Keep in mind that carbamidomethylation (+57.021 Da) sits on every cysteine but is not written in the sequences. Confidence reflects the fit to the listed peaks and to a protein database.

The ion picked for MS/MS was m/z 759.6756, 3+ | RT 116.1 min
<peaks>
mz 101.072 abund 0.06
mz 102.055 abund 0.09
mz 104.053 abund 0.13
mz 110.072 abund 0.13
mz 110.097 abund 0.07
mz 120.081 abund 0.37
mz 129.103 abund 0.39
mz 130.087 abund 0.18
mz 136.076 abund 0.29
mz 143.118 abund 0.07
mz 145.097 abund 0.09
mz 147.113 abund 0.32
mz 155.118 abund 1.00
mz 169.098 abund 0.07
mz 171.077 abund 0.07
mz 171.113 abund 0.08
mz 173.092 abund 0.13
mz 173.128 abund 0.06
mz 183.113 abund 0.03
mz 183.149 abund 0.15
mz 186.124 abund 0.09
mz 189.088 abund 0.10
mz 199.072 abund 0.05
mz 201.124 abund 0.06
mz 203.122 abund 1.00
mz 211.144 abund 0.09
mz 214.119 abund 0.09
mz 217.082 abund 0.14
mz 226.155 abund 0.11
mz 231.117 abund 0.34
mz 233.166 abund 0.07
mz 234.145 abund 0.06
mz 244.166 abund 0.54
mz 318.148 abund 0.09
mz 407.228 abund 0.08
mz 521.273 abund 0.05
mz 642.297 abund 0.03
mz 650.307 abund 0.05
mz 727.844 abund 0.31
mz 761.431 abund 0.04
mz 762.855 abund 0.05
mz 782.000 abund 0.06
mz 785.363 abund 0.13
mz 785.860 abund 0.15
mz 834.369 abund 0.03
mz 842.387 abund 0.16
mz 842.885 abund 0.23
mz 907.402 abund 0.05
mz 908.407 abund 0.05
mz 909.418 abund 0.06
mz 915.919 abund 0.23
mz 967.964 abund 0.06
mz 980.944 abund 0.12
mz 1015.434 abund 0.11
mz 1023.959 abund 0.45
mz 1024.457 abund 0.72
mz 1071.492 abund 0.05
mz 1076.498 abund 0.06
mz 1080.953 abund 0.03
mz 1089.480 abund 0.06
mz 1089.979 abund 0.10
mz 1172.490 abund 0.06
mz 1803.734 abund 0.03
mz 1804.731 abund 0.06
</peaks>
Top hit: VMSEFNN[Deamidated]NFRQQMENYPK (0.90)
Calculated monoisotopic mass: 2275.9990 Da | Mass error: +2.6 ppm | Backbone bonds with an ion: 13 of 17 | Taxon: Homo sapiens | Observed mass: 2276.005 Da
Marked peaks:
<peaks>
mz 101.072 abund 0.06 <imm(Q)>
mz 102.055 abund 0.09 <imm(E)>
mz 104.053 abund 0.13 <imm(M)>
mz 110.072 abund 0.13 <?>
mz 110.097 abund 0.07 <?>
mz 120.081 abund 0.37 <imm(F)>
mz 129.103 abund 0.39 <y1-H2O>
mz 130.087 abund 0.18 <y1-NH3>
mz 136.076 abund 0.29 <imm(Y)>
mz 143.118 abund 0.07 <?>
mz 145.097 abund 0.09 <?>
mz 147.113 abund 0.32 <y1>
mz 155.118 abund 1.00 <?>
mz 169.098 abund 0.07 <?>
mz 171.077 abund 0.07 <?>
mz 171.113 abund 0.08 <?>
mz 173.092 abund 0.13 <?>
mz 173.128 abund 0.06 <?>
mz 183.113 abund 0.03 <?>
mz 183.149 abund 0.15 <?>
mz 186.124 abund 0.09 <?>
mz 189.088 abund 0.10 <int. SE-CO>
mz 199.072 abund 0.05 <int. SE-H2O>
mz 201.124 abund 0.06 <?>
mz 203.122 abund 1.00 <a2>
mz 211.144 abund 0.09 <?>
mz 214.119 abund 0.09 <?>
mz 217.082 abund 0.14 <int. SE>
mz 226.155 abund 0.11 <y2-H2O>
mz 231.117 abund 0.34 <b2>
mz 233.166 abund 0.07 <?>
mz 234.145 abund 0.06 <?>
mz 244.166 abund 0.54 <y2>
mz 318.148 abund 0.09 <b3>
mz 407.228 abund 0.08 <y3>
mz 521.273 abund 0.05 <y4>
mz 642.297 abund 0.03 <?>
mz 650.307 abund 0.05 <y5>
mz 727.844 abund 0.31 <y11++>
mz 761.431 abund 0.04 <?>
mz 762.855 abund 0.05 <?>
mz 782.000 abund 0.06 <?>
mz 785.363 abund 0.13 <y12++>
mz 785.860 abund 0.15 <y12++ M+1>
mz 834.369 abund 0.03 <?>
mz 842.387 abund 0.16 <y13++>
mz 842.885 abund 0.23 <y13++ M+1>
mz 907.402 abund 0.05 <y14-NH3++>
mz 908.407 abund 0.05 <?>
mz 909.418 abund 0.06 <y7>
mz 915.919 abund 0.23 <y14++>
mz 967.964 abund 0.06 <?>
mz 980.944 abund 0.12 <?>
mz 1015.434 abund 0.11 <y16-NH3++>
mz 1023.959 abund 0.45 <y16++>
mz 1024.457 abund 0.72 <y16++ M+1>
mz 1071.492 abund 0.05 <?>
mz 1076.498 abund 0.06 <?>
mz 1080.953 abund 0.03 <y17-NH3++>
mz 1089.480 abund 0.06 <y17++>
mz 1089.979 abund 0.10 <y17++ M+1>
mz 1172.490 abund 0.06 <?>
mz 1803.734 abund 0.03 <?>
mz 1804.731 abund 0.06 <?>
</peaks>

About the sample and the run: Organism of origin: Homo sapiens. The sample: method: Q Exactive, LC-MS/MS. Proteolysis: trypsin. Precursor fragmentation: HCD.